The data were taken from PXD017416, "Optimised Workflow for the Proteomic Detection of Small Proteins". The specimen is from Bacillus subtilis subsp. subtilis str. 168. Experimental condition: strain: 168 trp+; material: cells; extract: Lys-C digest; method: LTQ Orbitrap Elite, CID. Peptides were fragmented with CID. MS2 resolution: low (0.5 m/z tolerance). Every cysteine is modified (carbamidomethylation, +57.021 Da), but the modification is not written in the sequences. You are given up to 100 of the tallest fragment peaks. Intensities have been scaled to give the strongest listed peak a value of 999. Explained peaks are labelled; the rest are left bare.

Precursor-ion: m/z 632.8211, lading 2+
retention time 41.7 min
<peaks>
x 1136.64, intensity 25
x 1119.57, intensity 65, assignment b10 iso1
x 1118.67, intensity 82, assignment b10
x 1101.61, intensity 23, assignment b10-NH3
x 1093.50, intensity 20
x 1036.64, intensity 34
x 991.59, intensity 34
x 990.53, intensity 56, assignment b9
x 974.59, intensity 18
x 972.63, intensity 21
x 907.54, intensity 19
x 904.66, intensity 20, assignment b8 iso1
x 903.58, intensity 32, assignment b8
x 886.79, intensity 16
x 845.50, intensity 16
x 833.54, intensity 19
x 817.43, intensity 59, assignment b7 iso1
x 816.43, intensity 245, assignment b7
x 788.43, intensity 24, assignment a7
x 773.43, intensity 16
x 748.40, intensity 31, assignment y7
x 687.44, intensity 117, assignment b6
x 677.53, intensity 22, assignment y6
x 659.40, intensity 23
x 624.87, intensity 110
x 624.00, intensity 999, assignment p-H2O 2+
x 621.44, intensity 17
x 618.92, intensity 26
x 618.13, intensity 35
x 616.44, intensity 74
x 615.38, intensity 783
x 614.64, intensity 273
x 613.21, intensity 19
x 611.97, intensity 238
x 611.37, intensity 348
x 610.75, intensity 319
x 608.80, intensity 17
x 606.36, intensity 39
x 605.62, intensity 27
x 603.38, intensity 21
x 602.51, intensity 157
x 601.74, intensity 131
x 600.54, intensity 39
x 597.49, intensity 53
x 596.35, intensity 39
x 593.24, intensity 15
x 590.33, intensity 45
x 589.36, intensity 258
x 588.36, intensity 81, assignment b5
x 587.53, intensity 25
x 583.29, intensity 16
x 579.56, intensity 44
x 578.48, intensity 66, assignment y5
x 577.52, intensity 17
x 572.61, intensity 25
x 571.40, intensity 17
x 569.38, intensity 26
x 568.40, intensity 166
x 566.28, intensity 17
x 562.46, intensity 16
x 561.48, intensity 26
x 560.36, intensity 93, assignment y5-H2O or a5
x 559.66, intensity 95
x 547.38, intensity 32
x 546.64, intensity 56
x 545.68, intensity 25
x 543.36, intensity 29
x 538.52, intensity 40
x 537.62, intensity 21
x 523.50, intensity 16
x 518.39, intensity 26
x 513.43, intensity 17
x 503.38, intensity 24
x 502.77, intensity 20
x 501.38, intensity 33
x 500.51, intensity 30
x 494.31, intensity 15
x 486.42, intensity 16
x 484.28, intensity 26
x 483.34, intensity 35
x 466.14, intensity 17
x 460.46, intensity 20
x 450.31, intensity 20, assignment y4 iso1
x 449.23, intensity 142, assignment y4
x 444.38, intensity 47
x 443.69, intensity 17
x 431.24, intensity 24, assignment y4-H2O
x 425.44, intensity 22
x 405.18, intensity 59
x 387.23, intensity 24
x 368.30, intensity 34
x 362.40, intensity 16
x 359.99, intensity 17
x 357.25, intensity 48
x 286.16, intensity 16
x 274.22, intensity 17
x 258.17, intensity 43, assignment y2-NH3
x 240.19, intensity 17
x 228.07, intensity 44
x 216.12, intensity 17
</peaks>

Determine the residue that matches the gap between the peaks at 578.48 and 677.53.
The gap comes to 99.05. The residue that fits is valine (V), residue mass 99.07.

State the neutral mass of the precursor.
The calculation (m/z − 1.00728) × 2 returns 1263.628 Da.

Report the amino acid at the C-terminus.
Lysine, K.

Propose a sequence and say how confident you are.
[Carbamyl]-MVSRAVESSQK
Reliability: 0.90

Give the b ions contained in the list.
b5, b6, b7, b8, b9 and b10.

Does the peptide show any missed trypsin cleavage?
The count is 1, after R4.

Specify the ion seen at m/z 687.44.
The identity of the m/z 687.44 peak is b6: the first 6 residues (MVSRAV), charge 1+.